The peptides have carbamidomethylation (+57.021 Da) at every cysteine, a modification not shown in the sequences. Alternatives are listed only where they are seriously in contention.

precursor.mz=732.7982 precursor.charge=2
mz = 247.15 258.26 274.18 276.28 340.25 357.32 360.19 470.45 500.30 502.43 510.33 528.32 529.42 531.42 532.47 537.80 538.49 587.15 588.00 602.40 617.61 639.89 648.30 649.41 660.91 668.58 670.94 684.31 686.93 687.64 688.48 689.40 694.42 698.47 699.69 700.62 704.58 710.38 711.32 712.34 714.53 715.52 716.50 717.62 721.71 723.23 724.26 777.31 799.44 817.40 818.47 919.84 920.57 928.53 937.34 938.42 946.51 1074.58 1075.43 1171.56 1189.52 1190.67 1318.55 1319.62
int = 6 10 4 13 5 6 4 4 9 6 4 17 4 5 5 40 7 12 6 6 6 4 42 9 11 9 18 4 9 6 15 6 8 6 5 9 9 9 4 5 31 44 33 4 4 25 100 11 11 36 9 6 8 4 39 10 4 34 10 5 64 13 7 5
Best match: GSFVHCEPCDEK
ID confidence: very strong
Could also be: nothing close
Modified residues: only the fixed ones | Precursor mass error: +0.6 ppm | Intensity explained: 61% | Cleavages seen: 7 of 11 | Species: Homo sapiens
Peaks accounted for:
  258.26 y2-H2O
  274.18 b3-H2O
  276.28 y2
  500.30 a5
  510.33 b5-H2O
  528.32 b5
  529.42 b5 isotope
  537.80 y8²⁺ or b9²⁺
  648.30 y5
  649.41 y5 isotope
  660.91 y10²⁺
  688.48 b6
  689.40 b6 isotope
  704.58 y11²⁺
  724.26 prec-H2O²⁺
  777.31 y6
  799.44 b7-H2O
  817.40 b7
  818.47 b7 isotope
  937.34 y7
  938.42 y7 isotope
  1074.58 y8 or b9
  1171.56 b10-H2O
  1189.52 b10
  1190.67 b10 isotope
  1318.55 b11
  1319.62 b11 isotope

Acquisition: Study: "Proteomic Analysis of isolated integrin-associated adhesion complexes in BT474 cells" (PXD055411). The sample material stems from Homo sapiens. Isolated adhesion complexes digested to peptides; nanoACQUITY UPLC with 0.1% formic acid/acetonitrile gradient, LTQ-Orbitrap XL, Orbitrap MS at 30,000 resolution, top-12 ion trap MS/MS, dynamic exclusion. Experimental condition: strain: BT474; material: isolated integrin-associated adhesion complexes. The fragment scans are low resolution (about ±0.5 m/z).